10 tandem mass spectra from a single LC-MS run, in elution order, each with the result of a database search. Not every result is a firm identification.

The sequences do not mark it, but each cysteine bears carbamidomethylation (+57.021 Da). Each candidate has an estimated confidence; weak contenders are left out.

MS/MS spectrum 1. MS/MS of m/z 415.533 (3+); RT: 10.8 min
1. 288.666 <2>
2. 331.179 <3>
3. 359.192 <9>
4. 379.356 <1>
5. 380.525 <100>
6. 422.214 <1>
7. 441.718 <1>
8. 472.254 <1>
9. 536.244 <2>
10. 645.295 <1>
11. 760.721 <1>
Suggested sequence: QNQIPTEDGSR
Estimated confidence: weak
Other possibilities: n/a
Observed mass: 1243.577 Da
Peak annotations: -

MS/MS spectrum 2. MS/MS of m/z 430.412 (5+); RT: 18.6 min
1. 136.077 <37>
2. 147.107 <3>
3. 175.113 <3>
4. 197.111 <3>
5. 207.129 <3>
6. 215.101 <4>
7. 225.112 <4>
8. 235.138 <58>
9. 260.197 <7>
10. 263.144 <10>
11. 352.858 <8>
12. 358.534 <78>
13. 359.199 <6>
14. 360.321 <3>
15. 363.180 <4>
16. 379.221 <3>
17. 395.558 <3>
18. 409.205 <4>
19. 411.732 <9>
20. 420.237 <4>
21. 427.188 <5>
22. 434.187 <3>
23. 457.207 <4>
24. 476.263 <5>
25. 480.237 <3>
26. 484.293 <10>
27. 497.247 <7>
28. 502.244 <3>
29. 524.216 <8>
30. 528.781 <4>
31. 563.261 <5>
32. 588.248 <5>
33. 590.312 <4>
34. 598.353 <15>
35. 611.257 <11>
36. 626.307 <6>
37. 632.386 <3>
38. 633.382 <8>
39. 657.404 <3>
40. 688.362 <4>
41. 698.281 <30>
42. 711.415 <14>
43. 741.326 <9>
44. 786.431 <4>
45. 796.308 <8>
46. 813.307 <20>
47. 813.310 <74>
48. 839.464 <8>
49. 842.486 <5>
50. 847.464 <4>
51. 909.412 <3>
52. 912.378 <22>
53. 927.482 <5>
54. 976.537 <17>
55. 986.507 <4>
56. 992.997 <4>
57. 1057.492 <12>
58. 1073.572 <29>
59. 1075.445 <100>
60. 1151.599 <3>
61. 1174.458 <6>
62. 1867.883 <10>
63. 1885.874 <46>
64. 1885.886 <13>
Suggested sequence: YVDSSHDRDPHQLNSHLK
Estimated confidence: strong
Other possibilities: n/a
Observed mass: 2147.024 Da
Peak annotations:
1. 136.077 <37> Y immonium
2. 147.107 <3> ?
3. 175.113 <3> ?
4. 197.111 <3> ?
5. 207.129 <3> ?
6. 215.101 <4> int. VD
7. 225.112 <4> ?
8. 235.138 <58> ?
9. 260.197 <7> y2
10. 263.144 <10> b2
11. 352.858 <8> ?
12. 358.534 <78> y9+++
13. 359.199 <6> ?
14. 360.321 <3> ?
15. 363.180 <4> int. PHQ
16. 379.221 <3> ?
17. 395.558 <3> ?
18. 409.205 <4> ?
19. 411.732 <9> y7-NH3++
20. 420.237 <4> y7++
21. 427.188 <5> ?
22. 434.187 <3> ?
23. 457.207 <4> ?
24. 476.263 <5> int. PHQL
25. 480.237 <3> ?
26. 484.293 <10> y4
27. 497.247 <7> ?
28. 502.244 <3> ?
29. 524.216 <8> ?
30. 528.781 <4> y9-NH3++
31. 563.261 <5> ?
32. 588.248 <5> ?
33. 590.312 <4> ?
34. 598.353 <15> ?
35. 611.257 <11> ?
36. 626.307 <6> ?
37. 632.386 <3> ?
38. 633.382 <8> ?
39. 657.404 <3> ?
40. 688.362 <4> ?
41. 698.281 <30> ?
42. 711.415 <14> y6
43. 741.326 <9> ?
44. 786.431 <4> ?
45. 796.308 <8> ?
46. 813.307 <20> ?
47. 813.310 <74> ?
48. 839.464 <8> y7
49. 842.486 <5> ?
50. 847.464 <4> ?
51. 909.412 <3> ?
52. 912.378 <22> ?
53. 927.482 <5> ?
54. 976.537 <17> y8
55. 986.507 <4> ?
56. 992.997 <4> y17++
57. 1057.492 <12> ?
58. 1073.572 <29> y9
59. 1075.445 <100> b9
60. 1151.599 <3> ?
61. 1174.458 <6> ?
62. 1867.883 <10> y16-H2O
63. 1885.874 <46> ?
64. 1885.886 <13> y16

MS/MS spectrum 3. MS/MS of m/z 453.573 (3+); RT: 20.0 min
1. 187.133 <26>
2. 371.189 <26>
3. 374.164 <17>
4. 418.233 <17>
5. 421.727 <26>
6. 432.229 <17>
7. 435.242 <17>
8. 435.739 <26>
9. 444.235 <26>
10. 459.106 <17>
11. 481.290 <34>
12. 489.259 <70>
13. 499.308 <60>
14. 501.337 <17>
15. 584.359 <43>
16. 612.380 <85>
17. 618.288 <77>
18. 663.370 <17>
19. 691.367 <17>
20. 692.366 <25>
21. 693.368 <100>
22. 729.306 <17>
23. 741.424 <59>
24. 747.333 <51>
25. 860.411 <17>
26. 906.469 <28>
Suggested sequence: RQITIEEGEQR
Estimated confidence: strong
Other possibilities: n/a
Observed mass: 1357.697 Da
Peak annotations:
1. 187.133 <26> ?
2. 371.189 <26> ?
3. 374.164 <17> y6++
4. 418.233 <17> ?
5. 421.727 <26> ?
6. 432.229 <17> ?
7. 435.242 <17> ?
8. 435.739 <26> b7++
9. 444.235 <26> ?
10. 459.106 <17> ?
11. 481.290 <34> b4-H2O
12. 489.259 <70> ?
13. 499.308 <60> b4
14. 501.337 <17> ?
15. 584.359 <43> ?
16. 612.380 <85> b5
17. 618.288 <77> y5
18. 663.370 <17> ?
19. 691.367 <17> ?
20. 692.366 <25> ?
21. 693.368 <100> ?
22. 729.306 <17> y6-H2O
23. 741.424 <59> b6
24. 747.333 <51> y6
25. 860.411 <17> y7
26. 906.469 <28> ?

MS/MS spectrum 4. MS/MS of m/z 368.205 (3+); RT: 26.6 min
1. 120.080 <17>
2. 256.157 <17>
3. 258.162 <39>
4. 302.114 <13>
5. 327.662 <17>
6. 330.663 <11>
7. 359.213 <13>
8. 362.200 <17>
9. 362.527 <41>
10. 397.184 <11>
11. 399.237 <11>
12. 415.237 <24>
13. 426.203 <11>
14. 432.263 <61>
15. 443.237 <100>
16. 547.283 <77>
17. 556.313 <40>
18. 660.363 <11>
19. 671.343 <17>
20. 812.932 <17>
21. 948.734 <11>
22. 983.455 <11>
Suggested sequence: TRANIDWVK
Estimated confidence: strong
Other possibilities: n/a
Observed mass: 1101.593 Da
Peak annotations:
1. 120.080 <17> ?
2. 256.157 <17> ?
3. 258.162 <39> ?
4. 302.114 <13> ?
5. 327.662 <17> b6-NH3++
6. 330.663 <11> ?
7. 359.213 <13> ?
8. 362.200 <17> parent-H2O+++
9. 362.527 <41> parent-NH3+++
10. 397.184 <11> ?
11. 399.237 <11> ?
12. 415.237 <24> y3-NH3
13. 426.203 <11> b4-NH3
14. 432.263 <61> y3
15. 443.237 <100> b4
16. 547.283 <77> y4
17. 556.313 <40> b5
18. 660.363 <11> y5
19. 671.343 <17> b6
20. 812.932 <17> ?
21. 948.734 <11> ?
22. 983.455 <11> ?

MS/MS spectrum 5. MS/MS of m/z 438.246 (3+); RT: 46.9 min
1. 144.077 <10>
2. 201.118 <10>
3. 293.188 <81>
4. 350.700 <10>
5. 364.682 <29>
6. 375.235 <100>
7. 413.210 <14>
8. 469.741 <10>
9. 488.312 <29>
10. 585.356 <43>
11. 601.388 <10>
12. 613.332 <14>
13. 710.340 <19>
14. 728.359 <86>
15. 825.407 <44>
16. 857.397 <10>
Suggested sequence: DLRDLDPIVTR
Estimated confidence: strong
Other possibilities: n/a
Observed mass: 1311.716 Da
Peak annotations:
1. 144.077 <10> ?
2. 201.118 <10> ?
3. 293.188 <81> y5++
4. 350.700 <10> y6++
5. 364.682 <29> b6++
6. 375.235 <100> y3
7. 413.210 <14> b7++
8. 469.741 <10> ?
9. 488.312 <29> y4
10. 585.356 <43> ?
11. 601.388 <10> ?
12. 613.332 <14> b5
13. 710.340 <19> b6-H2O
14. 728.359 <86> b6
15. 825.407 <44> b7
16. 857.397 <10> ?

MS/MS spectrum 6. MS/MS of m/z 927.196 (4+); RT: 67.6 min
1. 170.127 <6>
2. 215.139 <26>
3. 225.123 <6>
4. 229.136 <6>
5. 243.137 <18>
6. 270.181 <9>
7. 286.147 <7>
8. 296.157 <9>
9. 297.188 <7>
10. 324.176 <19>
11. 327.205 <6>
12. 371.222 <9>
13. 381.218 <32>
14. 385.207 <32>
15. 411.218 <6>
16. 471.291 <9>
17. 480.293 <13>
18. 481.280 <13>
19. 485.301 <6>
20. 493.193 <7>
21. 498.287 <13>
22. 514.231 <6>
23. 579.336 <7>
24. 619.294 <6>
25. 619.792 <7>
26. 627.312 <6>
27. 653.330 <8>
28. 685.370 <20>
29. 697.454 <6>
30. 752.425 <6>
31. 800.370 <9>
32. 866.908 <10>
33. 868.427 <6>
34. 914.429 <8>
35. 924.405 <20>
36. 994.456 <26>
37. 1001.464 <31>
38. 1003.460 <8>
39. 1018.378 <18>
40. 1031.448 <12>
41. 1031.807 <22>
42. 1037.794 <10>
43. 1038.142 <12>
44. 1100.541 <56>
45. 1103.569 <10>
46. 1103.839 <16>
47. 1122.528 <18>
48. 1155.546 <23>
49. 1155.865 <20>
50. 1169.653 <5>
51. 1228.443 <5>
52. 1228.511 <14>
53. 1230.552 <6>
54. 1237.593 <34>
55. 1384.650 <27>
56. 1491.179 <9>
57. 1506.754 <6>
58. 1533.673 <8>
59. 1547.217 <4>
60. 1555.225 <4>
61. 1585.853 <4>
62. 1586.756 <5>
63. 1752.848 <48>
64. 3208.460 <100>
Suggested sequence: EIVGVVEPLPHDETYCDPASLFHVSNDYSFIR
Estimated confidence: strong
Other possibilities: n/a
Observed mass: 3704.755 Da
Peak annotations:
1. 170.127 <6> ?
2. 215.139 <26> a2
3. 225.123 <6> b2-H2O
4. 229.136 <6> ?
5. 243.137 <18> b2
6. 270.181 <9> int. IVG
7. 286.147 <7> ?
8. 296.157 <9> ?
9. 297.188 <7> ?
10. 324.176 <19> ?
11. 327.205 <6> ?
12. 371.222 <9> ?
13. 381.218 <32> b4-H2O
14. 385.207 <32> int. GVVE
15. 411.218 <6> ?
16. 471.291 <9> ?
17. 480.293 <13> ?
18. 481.280 <13> ?
19. 485.301 <6> ?
20. 493.193 <7> ?
21. 498.287 <13> b5
22. 514.231 <6> ?
23. 579.336 <7> ?
24. 619.294 <6> y10++
25. 619.792 <7> y10++ isotope
26. 627.312 <6> ?
27. 653.330 <8> ?
28. 685.370 <20> y5
29. 697.454 <6> ?
30. 752.425 <6> ?
31. 800.370 <9> ?
32. 866.908 <10> ?
33. 868.427 <6> y15-NH3++
34. 914.429 <8> y7
35. 924.405 <20> ?
36. 994.456 <26> ?
37. 1001.464 <31> y8
38. 1003.460 <8> ?
39. 1018.378 <18> ?
40. 1031.448 <12> ?
41. 1031.807 <22> ?
42. 1037.794 <10> ?
43. 1038.142 <12> ?
44. 1100.541 <56> y9
45. 1103.569 <10> ?
46. 1103.839 <16> ?
47. 1122.528 <18> ?
48. 1155.546 <23> ?
49. 1155.865 <20> ?
50. 1169.653 <5> ?
51. 1228.443 <5> ?
52. 1228.511 <14> ?
53. 1230.552 <6> ?
54. 1237.593 <34> y10
55. 1384.650 <27> y11
56. 1491.179 <9> ?
57. 1506.754 <6> ?
58. 1533.673 <8> ?
59. 1547.217 <4> ?
60. 1555.225 <4> y26++
61. 1585.853 <4> ?
62. 1586.756 <5> ?
63. 1752.848 <48> y15
64. 3208.460 <100> y27

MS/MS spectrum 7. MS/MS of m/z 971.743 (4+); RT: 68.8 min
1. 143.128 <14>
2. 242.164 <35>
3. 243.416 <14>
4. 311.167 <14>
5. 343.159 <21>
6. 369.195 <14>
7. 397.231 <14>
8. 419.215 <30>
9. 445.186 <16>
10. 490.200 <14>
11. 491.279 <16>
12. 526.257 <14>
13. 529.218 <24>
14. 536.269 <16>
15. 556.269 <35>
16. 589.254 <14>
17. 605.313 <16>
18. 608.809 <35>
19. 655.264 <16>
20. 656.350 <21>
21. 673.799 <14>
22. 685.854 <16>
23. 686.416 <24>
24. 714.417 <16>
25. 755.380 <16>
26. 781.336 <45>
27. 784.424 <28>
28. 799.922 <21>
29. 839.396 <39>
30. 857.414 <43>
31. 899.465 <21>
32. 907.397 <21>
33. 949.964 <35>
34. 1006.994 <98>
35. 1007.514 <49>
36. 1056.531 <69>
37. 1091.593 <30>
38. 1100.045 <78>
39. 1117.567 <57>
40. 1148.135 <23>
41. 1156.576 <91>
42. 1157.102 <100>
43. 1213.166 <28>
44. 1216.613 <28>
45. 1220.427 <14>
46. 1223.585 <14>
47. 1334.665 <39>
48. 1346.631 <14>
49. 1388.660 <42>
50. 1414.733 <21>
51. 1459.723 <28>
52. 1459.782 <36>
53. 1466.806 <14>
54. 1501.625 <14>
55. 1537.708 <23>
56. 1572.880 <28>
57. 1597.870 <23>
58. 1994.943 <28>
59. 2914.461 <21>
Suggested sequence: GLAADQTEALFVGDAILSVNGEDLSSATHDEAVQALKK
Estimated confidence: strong
Other possibilities: n/a
Observed mass: 3882.943 Da
Peak annotations:
1. 143.128 <14> ?
2. 242.164 <35> ?
3. 243.416 <14> ?
4. 311.167 <14> ?
5. 343.159 <21> int. VGDA
6. 369.195 <14> ?
7. 397.231 <14> ?
8. 419.215 <30> ?
9. 445.186 <16> ?
10. 490.200 <14> ?
11. 491.279 <16> ?
12. 526.257 <14> ?
13. 529.218 <24> ?
14. 536.269 <16> ?
15. 556.269 <35> b6
16. 589.254 <14> ?
17. 605.313 <16> ?
18. 608.809 <35> ?
19. 655.264 <16> ?
20. 656.350 <21> ?
21. 673.799 <14> ?
22. 685.854 <16> ?
23. 686.416 <24> ?
24. 714.417 <16> ?
25. 755.380 <16> ?
26. 781.336 <45> ?
27. 784.424 <28> ?
28. 799.922 <21> ?
29. 839.396 <39> b9-H2O
30. 857.414 <43> ?
31. 899.465 <21> ?
32. 907.397 <21> ?
33. 949.964 <35> y18++
34. 1006.994 <98> y19++
35. 1007.514 <49> ?
36. 1056.531 <69> y20++
37. 1091.593 <30> ?
38. 1100.045 <78> y21++
39. 1117.567 <57> b11
40. 1148.135 <23> ?
41. 1156.576 <91> y22++
42. 1157.102 <100> ?
43. 1213.166 <28> ?
44. 1216.613 <28> b12
45. 1220.427 <14> ?
46. 1223.585 <14> ?
47. 1334.665 <39> y26++
48. 1346.631 <14> ?
49. 1388.660 <42> b14
50. 1414.733 <21> ?
51. 1459.723 <28> b15
52. 1459.782 <36> ?
53. 1466.806 <14> ?
54. 1501.625 <14> ?
55. 1537.708 <23> ?
56. 1572.880 <28> ?
57. 1597.870 <23> y15
58. 1994.943 <28> y19-H2O
59. 2914.461 <21> y28

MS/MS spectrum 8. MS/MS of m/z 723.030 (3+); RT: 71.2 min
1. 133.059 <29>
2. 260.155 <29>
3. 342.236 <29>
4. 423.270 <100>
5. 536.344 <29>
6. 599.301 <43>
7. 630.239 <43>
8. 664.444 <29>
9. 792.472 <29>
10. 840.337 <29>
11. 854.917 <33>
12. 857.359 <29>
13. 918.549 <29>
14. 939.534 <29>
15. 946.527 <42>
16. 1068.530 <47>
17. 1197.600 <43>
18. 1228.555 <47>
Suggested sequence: DCPSGILNLEEFQQLYIK
Estimated confidence: strong
Other possibilities: n/a
Observed mass: 2166.068 Da
Peak annotations:
1. 133.059 <29> ?
2. 260.155 <29> ?
3. 342.236 <29> ?
4. 423.270 <100> ?
5. 536.344 <29> y4
6. 599.301 <43> y9++
7. 630.239 <43> ?
8. 664.444 <29> ?
9. 792.472 <29> y6
10. 840.337 <29> ?
11. 854.917 <33> ?
12. 857.359 <29> ?
13. 918.549 <29> ?
14. 939.534 <29> y7
15. 946.527 <42> y16++
16. 1068.530 <47> ?
17. 1197.600 <43> y9
18. 1228.555 <47> b11

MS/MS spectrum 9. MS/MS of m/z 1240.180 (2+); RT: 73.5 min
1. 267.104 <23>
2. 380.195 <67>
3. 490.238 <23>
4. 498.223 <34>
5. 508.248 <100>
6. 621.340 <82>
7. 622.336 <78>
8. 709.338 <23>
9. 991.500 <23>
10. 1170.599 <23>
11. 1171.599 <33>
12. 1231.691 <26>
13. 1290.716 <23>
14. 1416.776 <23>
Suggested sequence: (ac)-SHIQIPAGLTELLQGYTVEVLR
Estimated confidence: weak
Other possibilities: n/a
Observed mass: 2478.345 Da
Peak annotations:
1. 267.104 <23> b2
2. 380.195 <67> b3
3. 490.238 <23> b4-H2O
4. 498.223 <34> ?
5. 508.248 <100> b4
6. 621.340 <82> b5
7. 622.336 <78> ?
8. 709.338 <23> ?
9. 991.500 <23> ?
10. 1170.599 <23> ?
11. 1171.599 <33> b11-H2O
12. 1231.691 <26> parent-NH3++
13. 1290.716 <23> y11
14. 1416.776 <23> ?

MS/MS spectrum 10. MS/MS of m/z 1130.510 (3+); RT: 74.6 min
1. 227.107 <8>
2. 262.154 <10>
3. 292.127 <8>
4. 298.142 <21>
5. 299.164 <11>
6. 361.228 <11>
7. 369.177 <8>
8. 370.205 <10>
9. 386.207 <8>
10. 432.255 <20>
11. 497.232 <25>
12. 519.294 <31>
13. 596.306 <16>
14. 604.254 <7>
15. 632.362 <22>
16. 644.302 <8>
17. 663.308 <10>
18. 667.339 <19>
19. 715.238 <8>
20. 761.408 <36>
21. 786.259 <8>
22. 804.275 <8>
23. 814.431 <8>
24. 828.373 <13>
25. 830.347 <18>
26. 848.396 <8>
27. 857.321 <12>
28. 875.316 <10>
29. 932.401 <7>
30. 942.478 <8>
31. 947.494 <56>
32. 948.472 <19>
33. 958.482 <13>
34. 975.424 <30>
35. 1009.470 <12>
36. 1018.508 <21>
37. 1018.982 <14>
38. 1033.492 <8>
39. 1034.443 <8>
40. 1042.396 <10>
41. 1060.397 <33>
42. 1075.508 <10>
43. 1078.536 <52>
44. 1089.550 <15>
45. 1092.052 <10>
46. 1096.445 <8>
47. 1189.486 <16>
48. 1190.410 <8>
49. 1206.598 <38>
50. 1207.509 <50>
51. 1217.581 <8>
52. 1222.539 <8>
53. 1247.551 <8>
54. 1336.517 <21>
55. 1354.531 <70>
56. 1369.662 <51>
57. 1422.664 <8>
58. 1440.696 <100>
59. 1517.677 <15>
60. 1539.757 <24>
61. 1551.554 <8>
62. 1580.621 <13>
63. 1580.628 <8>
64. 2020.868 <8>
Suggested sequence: LCGGDDDAAGQFFPEAAQVAYQMWELSAVSR
Estimated confidence: very strong
Other possibilities: n/a
Observed mass: 3388.508 Da
Peak annotations:
1. 227.107 <8> ?
2. 262.154 <10> y2
3. 292.127 <8> int. YQ
4. 298.142 <21> int. PEA
5. 299.164 <11> ?
6. 361.228 <11> ?
7. 369.177 <8> int. PEAA
8. 370.205 <10> int. AAQV
9. 386.207 <8> ?
10. 432.255 <20> y4
11. 497.232 <25> int. PEAAQ
12. 519.294 <31> y5
13. 596.306 <16> int. PEAAQV
14. 604.254 <7> ?
15. 632.362 <22> y6
16. 644.302 <8> ?
17. 663.308 <10> ?
18. 667.339 <19> ?
19. 715.238 <8> b7-H2O
20. 761.408 <36> y7
21. 786.259 <8> b8-H2O
22. 804.275 <8> b8
23. 814.431 <8> ?
24. 828.373 <13> ?
25. 830.347 <18> ?
26. 848.396 <8> ?
27. 857.321 <12> b9-H2O
28. 875.316 <10> b9
29. 932.401 <7> ?
30. 942.478 <8> ?
31. 947.494 <56> y8
32. 948.472 <19> ?
33. 958.482 <13> ?
34. 975.424 <30> ?
35. 1009.470 <12> ?
36. 1018.508 <21> y18++
37. 1018.982 <14> ?
38. 1033.492 <8> ?
39. 1034.443 <8> ?
40. 1042.396 <10> b11-H2O
41. 1060.397 <33> b11
42. 1075.508 <10> ?
43. 1078.536 <52> y9
44. 1089.550 <15> ?
45. 1092.052 <10> y19++
46. 1096.445 <8> ?
47. 1189.486 <16> ?
48. 1190.410 <8> ?
49. 1206.598 <38> y10
50. 1207.509 <50> ?
51. 1217.581 <8> ?
52. 1222.539 <8> ?
53. 1247.551 <8> ?
54. 1336.517 <21> b13-H2O
55. 1354.531 <70> b13
56. 1369.662 <51> y11
57. 1422.664 <8> y12-H2O
58. 1440.696 <100> y12
59. 1517.677 <15> ?
60. 1539.757 <24> y13
61. 1551.554 <8> ?
62. 1580.621 <13> ?
63. 1580.628 <8> b15
64. 2020.868 <8> b20

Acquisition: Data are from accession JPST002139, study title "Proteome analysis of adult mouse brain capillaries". In terms of species, the sample is from Mus musculus. The study sets up a method to isolate brain capillaries from a single mouse brain for proteomic analysis of the blood-brain barrier. This deposit holds the adult mouse data: brain capillary fractions and whole brain lysates, later compared with neonatal capillary fractions. Experimental condition: time: adult. The protein sample was treated with trypsin for digestion. Acquired on TripleTOF 5600.